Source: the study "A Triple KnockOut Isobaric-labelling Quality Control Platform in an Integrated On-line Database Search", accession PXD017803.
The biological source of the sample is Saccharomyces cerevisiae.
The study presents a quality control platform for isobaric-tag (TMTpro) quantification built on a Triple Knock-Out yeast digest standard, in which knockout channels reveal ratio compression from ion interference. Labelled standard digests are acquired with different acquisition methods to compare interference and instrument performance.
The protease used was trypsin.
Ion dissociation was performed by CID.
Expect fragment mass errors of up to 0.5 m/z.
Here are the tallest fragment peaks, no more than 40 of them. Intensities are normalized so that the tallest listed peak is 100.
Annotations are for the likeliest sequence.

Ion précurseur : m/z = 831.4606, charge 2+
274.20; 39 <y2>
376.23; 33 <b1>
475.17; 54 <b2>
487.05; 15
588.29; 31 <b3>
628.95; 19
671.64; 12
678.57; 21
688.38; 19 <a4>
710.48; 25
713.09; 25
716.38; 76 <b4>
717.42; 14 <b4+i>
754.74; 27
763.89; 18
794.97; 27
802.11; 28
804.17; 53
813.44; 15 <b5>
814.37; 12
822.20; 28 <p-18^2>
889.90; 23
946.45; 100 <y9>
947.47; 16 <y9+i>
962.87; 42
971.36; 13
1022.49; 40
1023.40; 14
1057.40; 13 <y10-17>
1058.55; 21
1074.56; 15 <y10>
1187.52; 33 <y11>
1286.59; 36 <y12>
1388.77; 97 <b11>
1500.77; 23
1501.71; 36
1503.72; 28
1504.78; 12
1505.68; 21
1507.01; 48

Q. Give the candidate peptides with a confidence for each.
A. {"(+304.21)-AVLQPASNSTDVR": "very strong, 99%"}

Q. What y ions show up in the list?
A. y2, y9, y10, y11 and y12.

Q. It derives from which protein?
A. eIF-2-alpha kinase activator GCN1 (GCN1, P33892), residues 2518 to 2530.